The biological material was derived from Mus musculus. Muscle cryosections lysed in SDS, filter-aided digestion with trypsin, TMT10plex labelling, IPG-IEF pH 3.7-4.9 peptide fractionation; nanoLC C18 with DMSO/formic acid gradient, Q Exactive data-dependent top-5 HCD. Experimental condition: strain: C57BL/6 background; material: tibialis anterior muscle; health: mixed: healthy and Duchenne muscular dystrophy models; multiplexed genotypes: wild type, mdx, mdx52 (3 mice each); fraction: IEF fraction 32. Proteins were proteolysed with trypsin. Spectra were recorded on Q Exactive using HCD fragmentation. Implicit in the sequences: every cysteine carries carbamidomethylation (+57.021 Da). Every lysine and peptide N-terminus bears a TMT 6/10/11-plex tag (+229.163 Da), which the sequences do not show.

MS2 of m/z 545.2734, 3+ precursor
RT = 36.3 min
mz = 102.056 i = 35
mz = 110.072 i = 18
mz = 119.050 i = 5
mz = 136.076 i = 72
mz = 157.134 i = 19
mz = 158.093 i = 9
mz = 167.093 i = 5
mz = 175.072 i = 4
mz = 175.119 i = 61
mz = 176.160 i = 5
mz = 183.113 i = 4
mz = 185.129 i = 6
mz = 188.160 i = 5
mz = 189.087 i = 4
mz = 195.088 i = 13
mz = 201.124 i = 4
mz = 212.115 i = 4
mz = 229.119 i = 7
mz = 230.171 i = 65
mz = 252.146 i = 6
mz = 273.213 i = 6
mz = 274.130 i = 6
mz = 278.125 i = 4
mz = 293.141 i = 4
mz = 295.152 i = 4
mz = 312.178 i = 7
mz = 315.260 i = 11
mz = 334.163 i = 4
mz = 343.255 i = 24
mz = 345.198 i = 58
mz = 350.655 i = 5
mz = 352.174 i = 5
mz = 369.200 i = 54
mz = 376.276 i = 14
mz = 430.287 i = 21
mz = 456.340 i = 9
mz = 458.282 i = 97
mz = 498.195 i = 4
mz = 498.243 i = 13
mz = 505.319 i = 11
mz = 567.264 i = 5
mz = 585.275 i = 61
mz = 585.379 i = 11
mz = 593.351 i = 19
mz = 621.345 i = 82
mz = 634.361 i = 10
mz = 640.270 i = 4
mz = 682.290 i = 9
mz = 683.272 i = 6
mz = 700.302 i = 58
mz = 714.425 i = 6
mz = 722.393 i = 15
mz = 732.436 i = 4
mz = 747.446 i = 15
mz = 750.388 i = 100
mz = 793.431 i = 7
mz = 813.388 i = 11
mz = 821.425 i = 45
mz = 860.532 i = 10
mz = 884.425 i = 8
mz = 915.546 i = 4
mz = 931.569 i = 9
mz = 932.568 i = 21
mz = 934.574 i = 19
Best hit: DLYEAIDSEGHR
Confidence in the match: almost certain, 99%
Mass error: +2.3 ppm
Intensity explained: 81%
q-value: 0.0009
Protein: Small integral membrane protein 8 (Smim8, Q9CQQ0)
Location: 76-87
Order not shown by the fragments: none
Annotated peaks:
102.056  imm(E)
110.072  imm(H)
136.076  imm(Y)
157.134  internal-AI-CO
158.093  y1-NH3
167.093  internal-GH-CO
175.119  y1
185.129  internal-AI
195.088  internal-GH
201.124  internal-ID-CO
229.119  internal-ID
230.171  whole tag
293.141  y5²⁺
295.152  y2-NH3
312.178  y2
345.198  b1
350.655  y6²⁺
352.174  y3-NH3
369.200  y3
430.287  a2
458.282  b2
498.243  y4
567.264  y5-H2O
585.275  y5
593.351  a3
621.345  b3
682.290  y6-H2O
683.272  y6-NH3
700.302  y6
722.393  a4
750.388  b4
793.431  a5
813.388  y7
821.425  b5
884.425  y8